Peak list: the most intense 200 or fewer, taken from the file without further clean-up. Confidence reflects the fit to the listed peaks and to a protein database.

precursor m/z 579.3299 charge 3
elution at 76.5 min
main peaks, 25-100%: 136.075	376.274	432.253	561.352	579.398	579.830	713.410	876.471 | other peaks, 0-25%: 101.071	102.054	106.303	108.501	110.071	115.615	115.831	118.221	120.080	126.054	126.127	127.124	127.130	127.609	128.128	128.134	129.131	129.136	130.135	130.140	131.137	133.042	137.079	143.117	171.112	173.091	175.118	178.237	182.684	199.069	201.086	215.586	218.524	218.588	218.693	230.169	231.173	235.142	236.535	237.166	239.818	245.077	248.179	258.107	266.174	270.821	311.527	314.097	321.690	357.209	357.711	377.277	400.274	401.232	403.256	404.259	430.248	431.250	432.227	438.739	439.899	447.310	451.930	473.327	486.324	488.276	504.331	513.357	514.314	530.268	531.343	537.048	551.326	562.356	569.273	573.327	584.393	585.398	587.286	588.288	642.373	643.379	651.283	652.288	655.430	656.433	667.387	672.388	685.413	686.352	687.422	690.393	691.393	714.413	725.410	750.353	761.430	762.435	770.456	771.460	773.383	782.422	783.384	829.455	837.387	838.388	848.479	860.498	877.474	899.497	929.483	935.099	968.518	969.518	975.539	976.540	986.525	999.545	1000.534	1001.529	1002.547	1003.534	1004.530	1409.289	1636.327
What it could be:
- [TMT6plex]-GNLQAYVAEGGAK[TMT6plex]: confident
Elemental formula: C71[13C]8H128N18[15N]2O23; Calculated mass: 1734.9670 Da; Share of listed intensity explained: 49%; Protein match: Aldehyde dehydrogenase domain-containing protein (ALDH16A1, A0ABI7Z6V8); Location: 552-564; Organism: Felis catus; Stretches of unproven order: G1-N2
Marked peaks: 376.27 is y1+ | 447.31 is y2+ | 504.33 is y3+ | 561.35 is y4+ | 690.39 is y5+ | 761.43 is y6+ | 860.50 is y7+ | 401.23 is b2+ | 514.31 is b3+ | 642.37 is b4+ | 713.41 is b5+ | 876.47 is b6+ | 975.54 is b7+ | 672.39 is y5-H2O+ | 486.32 is a3+ | 685.41 is a5+ | 848.48 is a6+ | 573.33 is precursor-H2O+++ | 143.12 is VA-CO internal | 171.11 is VA internal | 173.09 is AE-CO internal | 201.09 is AE internal | 258.11 is AEG internal | 101.07 is Q immonium | 102.05 is E immonium | 136.08 is Y immonium | 230.17 is whole tag | 126.13 is reporter | 127.12 is reporter | 127.13 is reporter | 128.13 is reporter | 128.13 is reporter | 129.13 is reporter | 129.14 is reporter | 130.14 is reporter | 130.14 is reporter | 131.14 is reporter | 137.08 is Y immonium 13C | 231.17 is whole tag 13C | 377.28 is y1+ 13C | 562.36 is y4+ 13C | 643.38 is b4+ 13C | 691.39 is y5+ 13C | 714.41 is b5+ 13C | 762.44 is y6+ 13C | 877.47 is b6+ 13C | 976.54 is b7+ 13C

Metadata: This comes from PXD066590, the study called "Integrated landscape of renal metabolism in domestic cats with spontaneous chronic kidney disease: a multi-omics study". Origin (species): Felis catus. Experimental condition: material: kidney cortex. Protein cleavage by trypsin. Mass spectrometer used: Orbitrap Fusion Lumos.